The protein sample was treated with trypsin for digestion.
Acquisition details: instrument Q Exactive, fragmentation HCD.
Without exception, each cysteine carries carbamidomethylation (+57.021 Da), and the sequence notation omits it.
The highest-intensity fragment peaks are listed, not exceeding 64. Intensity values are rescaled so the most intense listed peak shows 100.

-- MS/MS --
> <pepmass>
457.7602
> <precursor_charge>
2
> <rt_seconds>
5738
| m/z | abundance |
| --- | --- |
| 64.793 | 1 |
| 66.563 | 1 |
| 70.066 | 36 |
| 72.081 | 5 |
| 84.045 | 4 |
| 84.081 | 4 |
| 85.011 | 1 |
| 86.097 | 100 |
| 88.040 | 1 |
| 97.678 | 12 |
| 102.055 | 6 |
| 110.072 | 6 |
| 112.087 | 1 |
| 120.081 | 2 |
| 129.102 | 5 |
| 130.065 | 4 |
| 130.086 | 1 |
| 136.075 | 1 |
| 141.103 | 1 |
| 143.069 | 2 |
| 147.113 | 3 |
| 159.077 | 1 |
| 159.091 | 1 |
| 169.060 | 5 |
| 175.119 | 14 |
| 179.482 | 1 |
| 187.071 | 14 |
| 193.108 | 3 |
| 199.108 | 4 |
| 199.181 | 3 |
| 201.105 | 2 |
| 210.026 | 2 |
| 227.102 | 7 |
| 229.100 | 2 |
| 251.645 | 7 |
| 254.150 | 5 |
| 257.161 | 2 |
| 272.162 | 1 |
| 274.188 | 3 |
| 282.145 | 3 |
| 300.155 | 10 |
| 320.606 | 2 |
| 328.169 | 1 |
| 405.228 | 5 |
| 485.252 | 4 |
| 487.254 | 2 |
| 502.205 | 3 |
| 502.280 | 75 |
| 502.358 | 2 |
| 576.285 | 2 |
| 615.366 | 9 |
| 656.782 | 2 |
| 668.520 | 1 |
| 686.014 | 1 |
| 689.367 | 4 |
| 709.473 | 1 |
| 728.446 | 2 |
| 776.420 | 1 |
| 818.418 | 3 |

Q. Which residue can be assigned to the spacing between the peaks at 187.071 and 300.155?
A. The residue matching the gap of 113.084 is leucine or isoleucine (L/I), residue mass 113.084.

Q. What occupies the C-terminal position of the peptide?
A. R, arginine.

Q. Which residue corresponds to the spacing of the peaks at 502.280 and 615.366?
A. The step is 113.086; leucine or isoleucine (L/I) has residue mass 113.084 and matches it.

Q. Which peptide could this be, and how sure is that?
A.
1) EGLLPMVR (confident)

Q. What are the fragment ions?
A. 86.097 = Imm-L/I; 502.280 = y4; 70.066 = Imm-P; 187.071 = b2; 175.119 = y1; 300.155 = b3; 615.366 = y5; 251.645 = y4^2+; 102.055 = a1; 72.081 = Imm-V; 169.060 = b2-18; 405.228 = y3; 485.252 = y4-17; 84.045 = Imm-E-18; 274.188 = y2; 282.145 = b3-18; 229.100 = internal PM; 201.105 = internal PM-28; 257.161 = y2-17; 728.446 = y6; 112.087 = Imm-R-17; 272.162 = a3; 159.077 = a2; 328.169 = internal PMV

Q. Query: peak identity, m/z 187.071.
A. Ion b2 is the peak at m/z 187.071: the first 2 residues (EG), charge 1+.